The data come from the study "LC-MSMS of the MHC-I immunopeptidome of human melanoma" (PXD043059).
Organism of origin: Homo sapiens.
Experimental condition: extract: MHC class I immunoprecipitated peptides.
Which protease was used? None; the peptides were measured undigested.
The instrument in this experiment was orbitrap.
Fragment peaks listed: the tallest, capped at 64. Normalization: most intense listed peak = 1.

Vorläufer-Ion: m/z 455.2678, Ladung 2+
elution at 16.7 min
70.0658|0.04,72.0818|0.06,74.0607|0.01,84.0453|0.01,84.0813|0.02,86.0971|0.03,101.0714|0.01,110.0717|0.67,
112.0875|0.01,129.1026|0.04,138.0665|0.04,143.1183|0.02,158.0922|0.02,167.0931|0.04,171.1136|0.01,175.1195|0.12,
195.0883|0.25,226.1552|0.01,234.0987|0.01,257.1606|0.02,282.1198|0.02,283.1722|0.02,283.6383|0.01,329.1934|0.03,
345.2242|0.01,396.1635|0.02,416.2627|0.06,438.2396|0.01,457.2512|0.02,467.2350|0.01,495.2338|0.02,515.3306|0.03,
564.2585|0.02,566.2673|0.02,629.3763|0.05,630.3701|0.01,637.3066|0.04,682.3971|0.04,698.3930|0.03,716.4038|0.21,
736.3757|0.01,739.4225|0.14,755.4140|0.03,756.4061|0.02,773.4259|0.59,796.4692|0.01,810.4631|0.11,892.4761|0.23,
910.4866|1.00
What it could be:
* VAGPKQPGR (90%)
PTMs: none; Molecular formula: C39H68N14O11; Calculated monoisotopic mass: 908.5192 Da; Mass error: +2.0 ppm; Backbone bonds with an ion: 6 of 8; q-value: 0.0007; From protein: Protein FAM193B (FAM193B, Q96PV7); Position in protein: 748-756; Protein's organism: Homo sapiens; Residues the ladder does not order: P4-K5, P7-G8
Ion assignments:
- 739.4225: y7
- 175.1195: y1
- 810.4631: y8
- 72.0818: Imm-V
- 70.0658: Imm-P
- 682.3971: y6
- 329.1934: y3
- 143.1183: a2
- 84.0813: Imm-K-NH3
- 158.0922: y1-NH3
- 457.2512: y4
- 112.0875: Imm-R-NH3
- 84.0453: Imm-Q-NH3
- 171.1136: b2
- 101.0714: Imm-Q
Further peaks fit a co-eluting peptide: HGSNVAAVR (2+, m/z 455.75): b2 195.0883, b3 282.1198, y3 345.2242, b4 396.1635, y4 416.2627, b5 495.2338, y5 515.3306, b6 566.2673, y6 629.3763, b7 637.3066, y7 716.4038, b8 736.3757, y8 773.4259